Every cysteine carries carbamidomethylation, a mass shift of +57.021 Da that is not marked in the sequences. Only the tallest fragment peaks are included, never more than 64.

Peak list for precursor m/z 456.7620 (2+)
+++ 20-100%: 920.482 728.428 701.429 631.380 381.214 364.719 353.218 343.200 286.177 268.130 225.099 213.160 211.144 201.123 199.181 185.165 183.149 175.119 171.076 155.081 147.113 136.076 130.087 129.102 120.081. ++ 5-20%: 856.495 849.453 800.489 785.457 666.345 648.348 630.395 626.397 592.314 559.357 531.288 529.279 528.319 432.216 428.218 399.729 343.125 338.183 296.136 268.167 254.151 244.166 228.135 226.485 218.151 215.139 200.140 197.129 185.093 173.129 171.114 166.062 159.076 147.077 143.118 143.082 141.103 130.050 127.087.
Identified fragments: 129.102 is y1-H2O+, 130.087 is y1-NH3+, 147.113 is y1+, 185.093 is b2+, 254.151 is a3+, 364.719 is y7++, 631.380 is y6+, 728.428 is y7+
Candidate: (+42.01)-AAPGVQSLK (fairly high)
Mass error: +2.0 ppm; Explained intensity: 21%; Cleavages seen: 3 of 8; Observed mass: 911.509 Da; Order taken from the database: A1-A2, G4-L8

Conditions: Species: Sporothrix sp. EVs lyophilized, bead-lysed in 8 M urea, reduced (DTT), alkylated (iodoacetamide), trypsin-digested, stage-tip desalted; nanoLC C18 90-min gradient on Orbitrap Exploris 480, DDA with HCD. The protein sample was treated with trypsin for digestion. The measurements used Orbitrap Exploris 480 as the mass spectrometer and HCD for fragmentation.